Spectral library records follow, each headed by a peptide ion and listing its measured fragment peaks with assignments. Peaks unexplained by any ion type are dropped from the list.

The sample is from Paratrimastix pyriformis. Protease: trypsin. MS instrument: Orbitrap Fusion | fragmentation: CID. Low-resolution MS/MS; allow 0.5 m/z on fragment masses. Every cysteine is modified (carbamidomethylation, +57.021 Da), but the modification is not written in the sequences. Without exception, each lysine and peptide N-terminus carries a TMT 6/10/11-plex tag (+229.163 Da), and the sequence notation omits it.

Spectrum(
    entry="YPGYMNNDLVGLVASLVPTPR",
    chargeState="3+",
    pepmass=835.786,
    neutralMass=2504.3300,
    ions=[(272.13,3.0,"y2"),(393.31,5.9,"b1"),(452.21,6.4,"y4-H2O"),(470.24,68.4,"y4"),(471.26,13.8,"y4 13C"),(569.32,48.9,"y5"),(570.49,18.2,"y5 13C"),(649.54,13.5,"b9++"),(682.37,8.9,"y6"),(683.38,4.2,"y6 13C"),(689.82,3.7,"b10-H2O++"),(698.99,14.7,"b10++"),(727.61,36.7,"b11++"),(769.61,15.9,"y7"),(783.76,12.5,"b12++"),(869.40,16.6,"b14++"),(903.88,14.3,"b15-H2O++ or b15-NH3++"),(960.47,100.0,"b16-H2O++"),(969.28,15.9,"b16++"),(1018.47,39.6,"b17++"),(1109.67,4.4,"y11"),(1110.57,3.4,"y11 13C"),(1453.72,2.7,"b11")]
)
Assignment confidence: very high

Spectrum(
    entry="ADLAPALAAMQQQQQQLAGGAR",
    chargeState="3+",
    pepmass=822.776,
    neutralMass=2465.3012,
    ions=[(360.18,78.5,"y4"),(361.08,14.2,"y4 13C"),(431.24,44.8,"y5"),(544.25,20.3,"y6"),(600.34,71.6,"b4"),(672.32,32.3,"y7"),(705.98,14.4,"b12++"),(768.30,26.8,"b6"),(769.23,14.5,"b6 13C"),(769.94,32.1,"b13++"),(800.44,32.6,"y8"),(801.43,21.6,"y8 13C"),(881.61,18.1,"b7"),(882.54,12.7,"b7 13C"),(897.88,18.2,"b15++"),(928.45,16.5,"y9"),(952.57,31.9,"b8"),(953.71,17.0,"b8 13C"),(962.06,43.0,"b16++"),(1018.50,100.0,"b17++"),(1023.67,67.4,"b9"),(1024.59,15.1,"b9 13C"),(1054.02,60.0,"b18++"),(1082.68,13.1,"b19++"),(1111.27,12.0,"b20++"),(1146.53,21.9,"b21++"),(1154.50,33.3,"b10"),(1282.83,24.8,"b11")]
)
Assignment confidence: very high